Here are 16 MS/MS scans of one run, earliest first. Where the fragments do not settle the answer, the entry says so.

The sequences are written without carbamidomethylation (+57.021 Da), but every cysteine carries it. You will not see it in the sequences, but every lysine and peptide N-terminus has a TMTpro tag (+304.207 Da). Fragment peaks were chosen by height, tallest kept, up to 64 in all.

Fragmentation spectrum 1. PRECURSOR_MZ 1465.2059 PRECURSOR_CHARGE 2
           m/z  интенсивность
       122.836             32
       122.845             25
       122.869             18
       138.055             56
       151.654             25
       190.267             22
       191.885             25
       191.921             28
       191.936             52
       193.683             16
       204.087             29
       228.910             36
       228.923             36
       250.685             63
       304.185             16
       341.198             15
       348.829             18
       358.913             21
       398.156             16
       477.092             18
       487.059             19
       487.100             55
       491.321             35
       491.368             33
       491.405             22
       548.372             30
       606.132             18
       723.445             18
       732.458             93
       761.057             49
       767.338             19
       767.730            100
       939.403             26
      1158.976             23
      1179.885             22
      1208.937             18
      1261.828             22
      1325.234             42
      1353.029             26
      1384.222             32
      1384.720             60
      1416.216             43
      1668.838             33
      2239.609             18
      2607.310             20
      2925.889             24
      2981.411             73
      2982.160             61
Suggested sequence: AM(ox)GDEDS(ph)GDSDTSPKPSPK, probability 0.30; AM(ox)GDEDSGDSDTS(ph)PKPSPK, probability 0.10; AM(ox)GDEDSGDS(ph)DTSPKPSPK, probability 0.10
Annotated peaks (first sequence): 732.46 is y4, 1416.22 is prec-H3PO4++, 548.37 is y2, 939.40 is b6, 1261.83 is y6

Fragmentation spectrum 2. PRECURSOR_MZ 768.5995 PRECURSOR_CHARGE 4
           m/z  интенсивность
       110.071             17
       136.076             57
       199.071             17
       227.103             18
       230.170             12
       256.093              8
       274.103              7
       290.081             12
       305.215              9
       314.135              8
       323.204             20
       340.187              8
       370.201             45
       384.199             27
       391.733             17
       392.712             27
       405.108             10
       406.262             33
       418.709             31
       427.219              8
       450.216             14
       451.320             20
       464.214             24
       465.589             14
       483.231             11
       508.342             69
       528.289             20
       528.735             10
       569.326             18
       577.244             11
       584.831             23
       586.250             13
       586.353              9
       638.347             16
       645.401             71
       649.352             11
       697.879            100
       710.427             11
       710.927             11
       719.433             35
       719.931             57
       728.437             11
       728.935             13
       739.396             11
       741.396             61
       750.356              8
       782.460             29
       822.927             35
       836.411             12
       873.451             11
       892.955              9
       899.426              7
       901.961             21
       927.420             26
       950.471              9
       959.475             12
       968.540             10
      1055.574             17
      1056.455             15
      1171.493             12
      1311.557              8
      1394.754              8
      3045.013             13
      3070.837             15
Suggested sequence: TYS(ph)ECEDGTYSPEISWHHGK, probability 0.99
Annotated peaks: 697.88 is y9++, 645.40 is y3, 508.34 is y2, 741.40 is y10++, 136.08 is imm Y, 822.93 is y11++, 406.26 is b1, 782.46 is y4, 927.42 is b5-H3PO4, 584.83 is y7++, 901.96 is y13++, 528.29 is y6++, 451.32 is y1, 323.20 is y3++, 569.33 is b2, 227.10 is internal PE, 391.73 is y4++, 1055.57 is y6, 110.07 is imm H, 638.35 is b3-H3PO4, 1056.46 is b6-H3PO4, 465.59 is y9+++, 959.48 is y14++, 290.08 is internal EC, 1171.49 is b7-H3PO4, 873.45 is y12++, 649.35 is y8++, 405.11 is internal CED, 968.54 is y5, 305.22 is whole tag, 950.47 is y14-H2O++, 892.96 is y13-H2O++, 750.36 is internal PEISWH, 340.19 is internal PEI, 1394.75 is y9, 427.22 is internal SPEI, 256.09 is internal DGT-H2O, 314.14 is internal SPE, 274.10 is internal DGT

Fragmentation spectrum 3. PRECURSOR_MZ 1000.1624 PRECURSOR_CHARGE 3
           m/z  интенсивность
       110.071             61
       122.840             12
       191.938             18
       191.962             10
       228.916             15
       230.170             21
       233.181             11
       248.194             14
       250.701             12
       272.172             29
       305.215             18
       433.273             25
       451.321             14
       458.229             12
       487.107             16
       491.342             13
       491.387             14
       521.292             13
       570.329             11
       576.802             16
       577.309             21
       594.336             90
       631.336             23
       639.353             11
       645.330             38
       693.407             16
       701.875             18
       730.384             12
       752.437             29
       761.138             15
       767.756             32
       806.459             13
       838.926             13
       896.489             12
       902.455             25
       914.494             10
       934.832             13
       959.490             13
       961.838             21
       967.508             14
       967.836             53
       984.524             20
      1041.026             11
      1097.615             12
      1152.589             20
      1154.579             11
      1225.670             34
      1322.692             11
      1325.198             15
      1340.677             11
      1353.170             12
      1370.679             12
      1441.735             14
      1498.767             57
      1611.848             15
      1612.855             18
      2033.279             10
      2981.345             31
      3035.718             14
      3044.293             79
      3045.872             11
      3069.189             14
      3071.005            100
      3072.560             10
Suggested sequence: QHS(ph)LPSSEHLGTDGALYQVPPQPR, probability 0.90
Protein's organism: Mus musculus
Annotated peaks: 594.34 is y5, 110.07 is imm H, 1498.77 is y14, 645.33 is b9-H3PO4++, 1225.67 is y11, 272.17 is y2, 752.44 is b4-H3PO4, 433.27 is b1, 902.46 is b15-H3PO4++, 577.31 is y5-NH3, 984.52 is y8, 1152.59 is b8-H3PO4, 305.22 is whole tag, 1612.86 is y15 isotope, 701.88 is b10-H3PO4++, 693.41 is y6, 576.80 is b8-H3PO4++, 1611.85 is y15, 967.51 is prec-H3PO4+++, 1441.74 is y13, 1097.62 is y9, 730.38 is b11-H3PO4++, 570.33 is b2, 639.35 is b3-H3PO4, 1322.69 is y12-H2O

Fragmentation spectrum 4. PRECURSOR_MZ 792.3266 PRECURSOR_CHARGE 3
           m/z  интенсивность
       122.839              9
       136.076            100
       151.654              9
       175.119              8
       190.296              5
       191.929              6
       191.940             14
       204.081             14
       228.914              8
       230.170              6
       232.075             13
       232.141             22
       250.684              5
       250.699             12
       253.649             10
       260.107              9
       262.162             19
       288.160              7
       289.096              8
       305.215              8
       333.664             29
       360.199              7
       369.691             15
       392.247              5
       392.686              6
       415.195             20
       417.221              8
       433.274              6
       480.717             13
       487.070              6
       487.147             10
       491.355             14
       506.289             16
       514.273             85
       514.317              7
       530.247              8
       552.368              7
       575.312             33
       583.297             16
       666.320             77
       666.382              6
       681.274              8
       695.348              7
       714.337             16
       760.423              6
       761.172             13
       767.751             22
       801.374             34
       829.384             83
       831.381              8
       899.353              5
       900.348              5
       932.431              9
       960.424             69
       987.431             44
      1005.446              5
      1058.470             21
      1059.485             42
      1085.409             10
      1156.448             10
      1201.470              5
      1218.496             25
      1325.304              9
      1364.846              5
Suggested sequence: SNCYMVCAGESMS(ph)PGQGR, probability 0.99
Protein's organism: Mus musculus
Annotated peaks: 136.08 is imm Y, 514.27 is y5, 829.38 is b4, 666.32 is b3, 960.42 is b5, 987.43 is y10-H3PO4, 1059.49 is b6, 801.37 is y8-H3PO4, 1218.50 is y12-H3PO4, 232.14 is y2, 1058.47 is y11-H3PO4, 714.34 is y7-H3PO4, 506.29 is b2, 583.30 is y6-H3PO4, 204.08 is internal CA-CO, 232.08 is internal CA, 1085.41 is y10, 1156.45 is y11, 932.43 is a5, 260.11 is internal VC, 289.10 is internal CAG, 681.27 is y6, 175.12 is y1, 417.22 is y4, 305.22 is whole tag, 360.20 is y3, 899.35 is y8, 392.25 is b1

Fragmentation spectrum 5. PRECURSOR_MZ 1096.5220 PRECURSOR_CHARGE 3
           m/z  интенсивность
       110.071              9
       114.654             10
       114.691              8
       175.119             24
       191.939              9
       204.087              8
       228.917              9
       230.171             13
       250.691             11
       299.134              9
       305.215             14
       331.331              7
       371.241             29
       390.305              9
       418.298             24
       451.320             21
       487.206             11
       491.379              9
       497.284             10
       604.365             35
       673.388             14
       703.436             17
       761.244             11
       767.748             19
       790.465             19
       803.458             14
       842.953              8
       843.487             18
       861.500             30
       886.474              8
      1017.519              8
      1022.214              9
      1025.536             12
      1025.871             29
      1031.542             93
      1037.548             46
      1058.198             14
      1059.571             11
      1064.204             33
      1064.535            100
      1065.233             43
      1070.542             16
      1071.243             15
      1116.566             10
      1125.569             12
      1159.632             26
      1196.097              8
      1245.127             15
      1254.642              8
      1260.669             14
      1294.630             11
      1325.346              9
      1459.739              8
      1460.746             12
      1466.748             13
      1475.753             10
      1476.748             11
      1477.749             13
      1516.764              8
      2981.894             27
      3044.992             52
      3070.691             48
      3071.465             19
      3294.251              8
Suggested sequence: LADVSAPSGGPPPPHSPYSGPPS(ph)RGS(ph)PVR, probability 0.35; LADVSAPSGGPPPPHSPYS(ph)GPPSRGS(ph)PVR, probability 0.30; LADVSAPSGGPPPPHSPY(ph)SGPPSRGS(ph)PVR, probability 0.15; LADVSAPSGGPPPPHS(ph)PYSGPPSRGS(ph)PVR, probability 0.10
Protein's organism: Mus musculus
Annotated peaks (first sequence): 604.37 is b3, 861.50 is b6, 371.24 is y3, 1159.63 is b10, 418.30 is b1, 175.12 is y1, 790.47 is b5, 843.49 is b6-H2O, 703.44 is b4, 305.22 is whole tag, 497.28 is y5-H3PO4, 299.13 is internal PSGG, 110.07 is imm H, 390.31 is a1, 886.47 is b16++, 842.95 is b15++

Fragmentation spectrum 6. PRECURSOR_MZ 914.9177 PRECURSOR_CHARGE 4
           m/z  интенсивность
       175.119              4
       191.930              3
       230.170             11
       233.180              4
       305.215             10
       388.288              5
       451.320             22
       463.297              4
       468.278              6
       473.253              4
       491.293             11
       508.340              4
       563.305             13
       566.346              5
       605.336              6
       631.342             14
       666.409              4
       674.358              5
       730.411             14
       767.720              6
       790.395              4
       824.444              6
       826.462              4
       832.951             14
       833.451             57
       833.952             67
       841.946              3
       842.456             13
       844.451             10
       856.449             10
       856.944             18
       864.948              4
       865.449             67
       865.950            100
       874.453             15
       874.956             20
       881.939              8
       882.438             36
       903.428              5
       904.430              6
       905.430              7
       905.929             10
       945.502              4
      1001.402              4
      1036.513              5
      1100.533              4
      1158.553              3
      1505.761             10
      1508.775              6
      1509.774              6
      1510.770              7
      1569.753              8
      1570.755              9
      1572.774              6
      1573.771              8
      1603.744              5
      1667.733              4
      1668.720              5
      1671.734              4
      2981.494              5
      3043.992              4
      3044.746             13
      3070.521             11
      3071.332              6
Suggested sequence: YYVNTTTNETTWERPSSS(ph)PGISAS(ph)PGPHR, probability 0.20; YYVNTT(ph)TNETTWERPSSSPGISAS(ph)PGPHR, probability 0.10; YYVNTTTNETTWERPSS(ph)SPGISAS(ph)PGPHR, probability 0.10; YYVNTTTNETTWERPS(ph)SSPGISAS(ph)PGPHR, probability 0.05
Annotated peaks (first sequence): 631.34 is b2, 730.41 is b3, 563.31 is y5, 305.22 is whole tag, 844.45 is b4, 468.28 is b1, 175.12 is y1, 790.40 is y8-H3PO4, 945.50 is b5

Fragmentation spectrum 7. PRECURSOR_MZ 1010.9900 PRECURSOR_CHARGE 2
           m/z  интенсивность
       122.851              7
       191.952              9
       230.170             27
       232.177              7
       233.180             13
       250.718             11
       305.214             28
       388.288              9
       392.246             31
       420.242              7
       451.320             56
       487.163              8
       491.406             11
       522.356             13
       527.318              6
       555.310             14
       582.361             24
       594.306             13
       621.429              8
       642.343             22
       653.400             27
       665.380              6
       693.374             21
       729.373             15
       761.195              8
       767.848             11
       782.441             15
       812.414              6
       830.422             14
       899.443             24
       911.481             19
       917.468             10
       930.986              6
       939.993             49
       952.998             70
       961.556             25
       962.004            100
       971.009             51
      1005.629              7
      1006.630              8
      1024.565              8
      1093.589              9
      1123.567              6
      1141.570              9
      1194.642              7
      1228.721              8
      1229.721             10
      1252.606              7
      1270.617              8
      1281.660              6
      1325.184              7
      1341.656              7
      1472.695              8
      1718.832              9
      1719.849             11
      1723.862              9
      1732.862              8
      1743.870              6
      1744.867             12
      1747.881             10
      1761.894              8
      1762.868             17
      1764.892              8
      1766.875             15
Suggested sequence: SYSSTS(ph)IEEAMK, probability 0.99
Protein's organism: Mus musculus
Annotated peaks: 962.00 is prec-H3PO4++, 451.32 is y1, 392.25 is b1, 305.21 is whole tag, 653.40 is y3, 582.36 is y2, 899.44 is b6-H3PO4, 642.34 is b3, 911.48 is y5, 782.44 is y4, 729.37 is b4, 555.31 is b2, 830.42 is b5, 1093.59 is y7-H3PO4, 1141.57 is b8-H3PO4, 1472.70 is b11-H3PO4, 1024.57 is y6, 1270.62 is b9-H3PO4, 1341.66 is b10-H3PO4, 1194.64 is y8-H3PO4, 527.32 is a2, 1281.66 is y9-H3PO4, 812.41 is b5-H2O

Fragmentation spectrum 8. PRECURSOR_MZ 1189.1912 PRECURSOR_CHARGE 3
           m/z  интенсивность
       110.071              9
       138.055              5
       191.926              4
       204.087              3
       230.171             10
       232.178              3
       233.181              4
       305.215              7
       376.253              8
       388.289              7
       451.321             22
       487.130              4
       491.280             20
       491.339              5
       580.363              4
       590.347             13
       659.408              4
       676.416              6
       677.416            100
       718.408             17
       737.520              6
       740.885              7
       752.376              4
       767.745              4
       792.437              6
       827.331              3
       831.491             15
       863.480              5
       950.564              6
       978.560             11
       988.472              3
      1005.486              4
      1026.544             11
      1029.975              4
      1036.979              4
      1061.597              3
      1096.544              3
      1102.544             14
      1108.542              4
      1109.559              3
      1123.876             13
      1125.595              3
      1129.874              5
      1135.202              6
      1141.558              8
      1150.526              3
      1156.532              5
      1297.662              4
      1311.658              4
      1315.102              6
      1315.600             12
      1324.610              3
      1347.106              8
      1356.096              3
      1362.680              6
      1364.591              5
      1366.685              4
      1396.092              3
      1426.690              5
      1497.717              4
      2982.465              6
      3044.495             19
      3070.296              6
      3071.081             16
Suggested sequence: ADVQLFM(ox)ADDAYS(ph)HHS(ph)GVDYADPEK, probability 0.70; ADVQLFM(ox)ADDAY(ph)SHHS(ph)GVDYADPEK, probability 0.25
Annotated peaks (first sequence): 677.42 is y3, 451.32 is y1, 491.28 is b2, 718.41 is b4, 831.49 is b5, 590.35 is b3, 1026.54 is y6, 978.56 is b6, 110.07 is imm H, 376.25 is b1, 305.22 is whole tag, 1362.68 is b10-CH4SO, 792.44 is y4, 950.56 is a6, 1426.69 is b10, 1156.53 is prec-H3PO4+++, 863.48 is y5, 1297.66 is y9, 1311.66 is b9, 752.38 is y11-H3PO4++, 659.41 is y3-H2O, 1366.69 is y10-H3PO4, 1497.72 is b11, 580.36 is y2, 1125.60 is b7, 1396.09 is b22-H3PO4++, 1061.60 is b7-CH4SO

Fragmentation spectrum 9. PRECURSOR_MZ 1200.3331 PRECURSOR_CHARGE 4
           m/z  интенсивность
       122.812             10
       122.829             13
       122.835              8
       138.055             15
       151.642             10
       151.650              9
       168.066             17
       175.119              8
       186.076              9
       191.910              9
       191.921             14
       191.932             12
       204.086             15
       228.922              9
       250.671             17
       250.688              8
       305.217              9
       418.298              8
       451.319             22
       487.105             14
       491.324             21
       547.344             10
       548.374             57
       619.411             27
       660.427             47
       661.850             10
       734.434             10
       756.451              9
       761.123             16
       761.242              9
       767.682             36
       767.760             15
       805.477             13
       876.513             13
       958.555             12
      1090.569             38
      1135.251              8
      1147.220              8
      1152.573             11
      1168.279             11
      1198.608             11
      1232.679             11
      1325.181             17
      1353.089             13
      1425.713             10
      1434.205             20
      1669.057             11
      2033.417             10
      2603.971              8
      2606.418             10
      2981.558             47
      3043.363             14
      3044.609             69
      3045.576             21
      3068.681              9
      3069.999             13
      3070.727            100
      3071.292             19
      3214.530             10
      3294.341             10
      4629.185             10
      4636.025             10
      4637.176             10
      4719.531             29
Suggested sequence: IELPNSTSTEVEM(ox)T(ph)PSSEASEPVQNGNLSHNIEAADAPK, probability 0.15; IELPNSTS(ph)TEVEM(ox)TPSSEASEPVQNGNLSHNIEAADAPK, probability 0.15; IELPNST(ph)STEVEM(ox)TPSSEASEPVQNGNLSHNIEAADAPK, probability 0.10; IELPNSTSTEVEM(ox)TPSSEASEPVQNGNLS(ph)HNIEAADAPK, probability 0.10
Annotated peaks (first sequence): 548.37 is y2, 660.43 is b3, 619.41 is y3, 451.32 is y1, 805.48 is y5, 876.51 is y6, 958.56 is b6, 1232.68 is y9, 547.34 is b2, 734.43 is y4, 305.22 is whole tag, 418.30 is b1

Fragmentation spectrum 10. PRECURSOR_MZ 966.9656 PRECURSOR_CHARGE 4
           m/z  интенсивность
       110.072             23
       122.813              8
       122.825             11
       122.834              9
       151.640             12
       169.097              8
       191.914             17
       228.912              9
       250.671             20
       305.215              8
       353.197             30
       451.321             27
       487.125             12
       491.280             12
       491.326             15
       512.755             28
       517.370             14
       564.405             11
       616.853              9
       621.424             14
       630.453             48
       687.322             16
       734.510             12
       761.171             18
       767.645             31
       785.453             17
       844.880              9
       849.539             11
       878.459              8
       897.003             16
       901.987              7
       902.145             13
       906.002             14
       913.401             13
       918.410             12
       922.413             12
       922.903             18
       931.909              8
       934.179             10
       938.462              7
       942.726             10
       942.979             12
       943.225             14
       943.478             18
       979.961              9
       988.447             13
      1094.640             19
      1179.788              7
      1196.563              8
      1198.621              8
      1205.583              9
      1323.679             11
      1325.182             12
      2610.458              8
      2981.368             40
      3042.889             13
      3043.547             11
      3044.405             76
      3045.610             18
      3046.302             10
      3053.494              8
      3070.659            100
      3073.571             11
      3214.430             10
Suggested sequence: REDGFDFSNEADS(ph)SIPGSPIQHGSTDLGIK, probability 0.30; REDGFDFSNEADSS(ph)IPGSPIQHGSTDLGIK, probability 0.30; REDGFDFS(ph)NEADSSIPGSPIQHGSTDLGIK, probability 0.20; REDGFDFSNEADSSIPGS(ph)PIQHGSTDLGIK, probability 0.10
Protein's organism: Mus musculus
Annotated peaks (first sequence): 353.20 is b3++, 512.76 is b6++, 451.32 is y1, 110.07 is imm H, 1094.64 is y8, 785.45 is y12++, 897.00 is y15-H2O++, 906.00 is y15++, 621.42 is y3, 734.51 is y4, 922.41 is b14-H3PO4++, 564.41 is y2, 849.54 is y5, 305.22 is whole tag

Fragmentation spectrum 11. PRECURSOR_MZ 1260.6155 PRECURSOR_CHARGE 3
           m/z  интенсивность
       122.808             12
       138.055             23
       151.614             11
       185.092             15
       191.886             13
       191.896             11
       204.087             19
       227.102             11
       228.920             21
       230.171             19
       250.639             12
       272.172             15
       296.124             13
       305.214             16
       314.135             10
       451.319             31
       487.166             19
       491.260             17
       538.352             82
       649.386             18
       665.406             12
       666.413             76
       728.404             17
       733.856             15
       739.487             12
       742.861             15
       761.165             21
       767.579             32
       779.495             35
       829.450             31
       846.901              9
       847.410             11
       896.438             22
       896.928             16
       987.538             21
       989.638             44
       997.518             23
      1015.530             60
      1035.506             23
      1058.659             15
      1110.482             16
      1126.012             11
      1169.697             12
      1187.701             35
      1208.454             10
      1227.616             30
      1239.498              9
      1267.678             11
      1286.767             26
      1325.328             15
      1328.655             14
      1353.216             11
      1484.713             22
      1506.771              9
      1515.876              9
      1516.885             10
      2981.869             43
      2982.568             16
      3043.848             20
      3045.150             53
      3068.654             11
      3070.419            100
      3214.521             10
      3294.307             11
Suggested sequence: GHTQTWPDTSS(ph)PEVMQTQVES(ph)PLLQSK, probability 0.75; GHTQTWPDTS(ph)SPEVMQTQVES(ph)PLLQSK, probability 0.15
Protein's organism: Mus musculus
Annotated peaks (first sequence): 538.35 is y2, 666.41 is y3, 1015.53 is b6, 989.64 is y6, 1187.70 is y8-H3PO4, 779.50 is y4, 451.32 is y1, 829.45 is b5, 1227.62 is b8, 1286.77 is y9-H3PO4, 997.52 is b6-H2O, 1484.71 is b11-H3PO4, 987.54 is a6, 649.39 is y3-NH3, 728.40 is b4, 305.21 is whole tag, 1058.66 is y7-H3PO4, 742.86 is b11-H3PO4++, 1328.66 is b9, 296.12 is internal PDT-H2O, 1267.68 is y8-H2O, 227.10 is internal PE, 314.14 is internal PDT, 1516.89 is y11-H3PO4 isotope, 1515.88 is y11-H3PO4

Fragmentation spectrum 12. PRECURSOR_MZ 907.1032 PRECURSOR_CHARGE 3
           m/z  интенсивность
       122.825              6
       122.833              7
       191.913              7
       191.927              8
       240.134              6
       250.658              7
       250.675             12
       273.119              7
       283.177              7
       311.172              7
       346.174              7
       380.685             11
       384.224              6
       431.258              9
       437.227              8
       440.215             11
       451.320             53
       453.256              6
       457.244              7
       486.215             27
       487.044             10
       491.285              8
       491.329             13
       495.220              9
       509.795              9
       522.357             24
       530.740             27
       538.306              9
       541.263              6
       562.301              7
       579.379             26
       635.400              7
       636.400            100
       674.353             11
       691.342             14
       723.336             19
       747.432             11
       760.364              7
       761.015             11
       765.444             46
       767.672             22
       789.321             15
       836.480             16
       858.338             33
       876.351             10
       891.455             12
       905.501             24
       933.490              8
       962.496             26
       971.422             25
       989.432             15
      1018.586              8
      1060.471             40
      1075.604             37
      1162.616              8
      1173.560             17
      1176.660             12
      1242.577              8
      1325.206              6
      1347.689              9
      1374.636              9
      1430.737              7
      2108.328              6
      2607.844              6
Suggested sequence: GS(ph)MESLALSNATGLS(ph)AEGGAK, probability 0.99
Protein's organism: Mus musculus
Annotated peaks: 636.40 is y4, 451.32 is y1, 765.44 is y5, 1060.47 is b7, 1075.60 is y9-H3PO4, 858.34 is b5-H2O, 962.50 is b7-H3PO4, 579.38 is y3, 971.42 is b6-H2O, 905.50 is y7-H3PO4, 522.36 is y2, 1173.56 is b8, 836.48 is y6, 789.32 is b4, 989.43 is b6, 691.34 is b4-H3PO4, 891.46 is b6-H3PO4, 1176.66 is y10-H3PO4, 747.43 is y5-H2O, 876.35 is b5, 431.26 is b2-H3PO4, 1347.69 is b11-H3PO4, 538.31 is y9-H3PO4++, 1374.64 is b10, 509.80 is y8-H3PO4++, 1162.62 is b9-H3PO4, 1018.59 is y8-H3PO4, 1242.58 is b9-H2O, 273.12 is internal SNA, 562.30 is b3-H3PO4, 453.26 is y7-H3PO4++

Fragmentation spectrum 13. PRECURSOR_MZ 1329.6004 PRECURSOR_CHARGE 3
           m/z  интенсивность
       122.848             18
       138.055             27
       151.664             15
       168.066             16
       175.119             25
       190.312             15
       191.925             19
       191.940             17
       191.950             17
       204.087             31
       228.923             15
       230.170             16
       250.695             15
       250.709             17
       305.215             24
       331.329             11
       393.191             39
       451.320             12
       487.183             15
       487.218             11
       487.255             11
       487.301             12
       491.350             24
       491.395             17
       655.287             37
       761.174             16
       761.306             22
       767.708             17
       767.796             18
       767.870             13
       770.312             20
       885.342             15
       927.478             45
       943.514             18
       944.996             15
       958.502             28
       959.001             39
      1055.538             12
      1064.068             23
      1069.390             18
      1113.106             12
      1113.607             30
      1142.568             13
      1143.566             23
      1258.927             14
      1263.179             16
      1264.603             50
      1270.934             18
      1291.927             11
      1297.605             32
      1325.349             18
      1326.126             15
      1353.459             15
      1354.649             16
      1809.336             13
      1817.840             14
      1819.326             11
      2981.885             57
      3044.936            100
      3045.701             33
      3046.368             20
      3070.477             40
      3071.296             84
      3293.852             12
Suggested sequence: GYSSLDQSPDEKPLVALDT(ph)DS(ph)DDDFDMSR, probability 0.90
Protein's organism: Mus musculus
Annotated peaks: 927.48 is b6, 959.00 is b12++ isotope, 393.19 is y3, 655.29 is y5, 1113.61 is b15++ isotope, 958.50 is b12++, 175.12 is y1, 305.22 is whole tag, 770.31 is y6, 1069.39 is y9-H3PO4, 1354.65 is b10, 885.34 is y7, 1142.57 is b8, 1113.11 is b15++, 1055.54 is b7

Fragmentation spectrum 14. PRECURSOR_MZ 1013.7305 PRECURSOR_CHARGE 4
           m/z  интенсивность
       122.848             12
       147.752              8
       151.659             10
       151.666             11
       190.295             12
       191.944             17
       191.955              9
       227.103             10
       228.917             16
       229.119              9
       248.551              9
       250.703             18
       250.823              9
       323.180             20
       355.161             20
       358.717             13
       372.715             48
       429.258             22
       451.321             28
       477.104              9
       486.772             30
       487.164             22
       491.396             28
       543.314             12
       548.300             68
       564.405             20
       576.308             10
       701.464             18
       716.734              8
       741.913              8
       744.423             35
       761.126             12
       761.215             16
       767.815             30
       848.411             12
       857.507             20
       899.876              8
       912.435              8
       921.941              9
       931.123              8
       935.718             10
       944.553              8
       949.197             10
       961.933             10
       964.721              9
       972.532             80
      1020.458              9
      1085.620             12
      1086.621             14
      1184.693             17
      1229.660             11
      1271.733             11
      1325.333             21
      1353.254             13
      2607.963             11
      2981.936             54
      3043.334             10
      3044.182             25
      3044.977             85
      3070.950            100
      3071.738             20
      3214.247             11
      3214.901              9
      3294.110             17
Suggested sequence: ENPVLDIVSNPEQSAVEQGDSNS(ph)S(ph)FNEHLK, probability 0.30; ENPVLDIVSNPEQSAVEQGDS(ph)NS(ph)SFNEHLK, probability 0.30; ENPVLDIVSNPEQSAVEQGDS(ph)NSS(ph)FNEHLK, probability 0.25
Annotated peaks (first sequence): 972.53 is b6, 548.30 is b2, 744.42 is b4, 451.32 is y1, 564.41 is y2, 857.51 is b5, 355.16 is internal PEQ, 701.46 is y3, 1184.69 is b8, 1086.62 is b7 isotope, 1085.62 is b7, 1271.73 is b9, 899.88 is y12++, 944.55 is y5

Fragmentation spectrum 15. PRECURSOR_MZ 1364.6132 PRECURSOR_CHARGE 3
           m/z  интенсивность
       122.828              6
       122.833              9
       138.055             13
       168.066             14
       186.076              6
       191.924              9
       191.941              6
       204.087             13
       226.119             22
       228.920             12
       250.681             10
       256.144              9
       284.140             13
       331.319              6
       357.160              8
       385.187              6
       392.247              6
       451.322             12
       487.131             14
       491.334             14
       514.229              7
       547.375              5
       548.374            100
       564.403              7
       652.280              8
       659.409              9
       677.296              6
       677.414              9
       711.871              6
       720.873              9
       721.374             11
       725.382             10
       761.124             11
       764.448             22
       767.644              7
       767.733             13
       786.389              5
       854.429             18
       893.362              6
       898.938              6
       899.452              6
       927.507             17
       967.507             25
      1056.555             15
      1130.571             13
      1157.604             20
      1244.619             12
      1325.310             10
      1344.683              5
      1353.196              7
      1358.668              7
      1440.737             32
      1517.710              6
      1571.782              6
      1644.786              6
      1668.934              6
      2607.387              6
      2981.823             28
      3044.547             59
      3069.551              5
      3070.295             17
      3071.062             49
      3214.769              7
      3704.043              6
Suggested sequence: SEGFELYNNSAQNGS(ph)PESPQMPWTEYSEPK, probability 0.50; SEGFELYNNSAQNGSPES(ph)PQMPWTEYSEPK, probability 0.45
Protein's organism: Mus musculus
Annotated peaks (first sequence): 548.37 is y2, 1440.74 is y9, 967.51 is b6, 226.12 is internal PQ, 764.45 is y4, 1157.60 is y7, 854.43 is b5, 927.51 is y5, 1056.56 is y6, 1130.57 is b7, 284.14 is internal PW, 451.32 is y1, 1244.62 is b8, 721.37 is y9++ isotope, 725.38 is b4, 677.41 is y3, 720.87 is y9++, 256.14 is internal PW-CO, 659.41 is y3-H2O, 357.16 is internal PQM, 514.23 is internal PWTE, 1358.67 is b9, 1644.79 is b12, 392.25 is b1, 1571.78 is y10, 385.19 is internal PWT, 711.87 is y9-H2O++, 677.30 is internal PWTEY, 786.39 is y10++

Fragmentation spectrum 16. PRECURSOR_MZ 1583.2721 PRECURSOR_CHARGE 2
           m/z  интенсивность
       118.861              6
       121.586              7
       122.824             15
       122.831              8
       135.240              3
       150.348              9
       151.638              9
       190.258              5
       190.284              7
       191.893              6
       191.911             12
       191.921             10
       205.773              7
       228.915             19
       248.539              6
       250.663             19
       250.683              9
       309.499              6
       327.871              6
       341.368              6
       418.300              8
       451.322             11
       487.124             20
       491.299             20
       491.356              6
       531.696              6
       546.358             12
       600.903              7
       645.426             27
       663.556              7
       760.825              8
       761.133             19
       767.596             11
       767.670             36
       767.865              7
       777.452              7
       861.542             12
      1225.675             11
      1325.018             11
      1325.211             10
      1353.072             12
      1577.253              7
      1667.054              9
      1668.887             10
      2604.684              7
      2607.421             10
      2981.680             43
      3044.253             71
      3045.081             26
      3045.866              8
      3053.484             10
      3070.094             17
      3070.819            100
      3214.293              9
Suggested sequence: LQVPT(ph)PEEMSNLTPESS(ph)PELAK, probability 0.20; LQVPT(ph)PEEMSNLTPES(ph)SPELAK, probability 0.05; LQVPTPEEMSNLT(ph)PESS(ph)PELAK, probability 0.05; LQVPTPEEMS(ph)NLTPESS(ph)PELAK, probability 0.05
Annotated peaks (first sequence): 645.43 is b3, 546.36 is b2, 861.54 is y5, 451.32 is y1, 418.30 is b1

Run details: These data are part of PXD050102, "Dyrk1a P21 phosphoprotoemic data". Sample from Mus musculus. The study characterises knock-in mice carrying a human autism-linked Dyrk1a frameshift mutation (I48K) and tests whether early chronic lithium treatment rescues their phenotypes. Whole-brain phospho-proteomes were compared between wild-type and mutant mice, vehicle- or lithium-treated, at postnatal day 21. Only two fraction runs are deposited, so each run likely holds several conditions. Recorded for this sample: material: whole brain; time: postnatal day 21; extract: phosphopeptide immunoaffinity enrichment. Enzyme: trypsin. Recorded with HCD fragmentation (instrument: Orbitrap Fusion).